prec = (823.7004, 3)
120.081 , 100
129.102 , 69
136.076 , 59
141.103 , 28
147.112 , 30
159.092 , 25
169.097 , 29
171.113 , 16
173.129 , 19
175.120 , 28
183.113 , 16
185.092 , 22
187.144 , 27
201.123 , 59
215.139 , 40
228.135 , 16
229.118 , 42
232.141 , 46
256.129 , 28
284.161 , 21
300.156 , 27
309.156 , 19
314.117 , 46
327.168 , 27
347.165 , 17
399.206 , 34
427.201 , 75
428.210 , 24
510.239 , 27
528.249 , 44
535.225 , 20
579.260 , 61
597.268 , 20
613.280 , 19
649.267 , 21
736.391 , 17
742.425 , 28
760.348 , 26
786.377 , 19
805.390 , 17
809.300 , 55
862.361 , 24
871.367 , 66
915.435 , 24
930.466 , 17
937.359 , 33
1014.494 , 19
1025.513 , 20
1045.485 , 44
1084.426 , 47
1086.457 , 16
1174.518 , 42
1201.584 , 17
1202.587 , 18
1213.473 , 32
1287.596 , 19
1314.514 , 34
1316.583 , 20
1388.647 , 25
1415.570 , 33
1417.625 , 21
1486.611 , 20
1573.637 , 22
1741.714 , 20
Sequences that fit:
1. C(pyrocam)AVITSIPASATTEFQC(cam)NGMDGR, likely, 70%
Assigned peaks: 120.081 (imm(F)) | 141.103 (PA-CO internal) | 169.097 (PA internal) | 171.113 (AV internal) | 173.129 (SI-CO internal) | 175.120 (y1+) | 183.113 (SI-H2O internal) | 187.144 (IT-CO internal) | 201.123 (SI internal) | 215.139 (IT internal) | 232.141 (y2+) | 256.129 (PAS internal) | 314.117 (b3+) | 327.168 (PASA internal) | 347.165 (y3+) | 399.206 (a4+) | 427.201 (b4+) | 510.239 (b5-H2O+) | 528.249 (b5+) | 535.225 (y5+) | 597.268 (b6-H2O+) | 649.267 (y6+) | 809.300 (y7+) | 862.361 (y16-H2O++) | 871.367 (y16++) | 937.359 (y8+) | 1084.426 (y9+) | 1213.473 (y10+) | 1314.514 (y11+) | 1415.570 (y12+) | 1486.611 (y13+) | 1573.637 (y14+) | 1741.714 (y16+)

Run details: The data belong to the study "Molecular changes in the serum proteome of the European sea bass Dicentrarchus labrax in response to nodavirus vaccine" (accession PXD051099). The sample comes from Dicentrarchus labrax. The sample: material: blood serum. Enzymatic digestion was performed using trypsin. Tandem mass spectra were obtained on Orbitrap Exploris 480.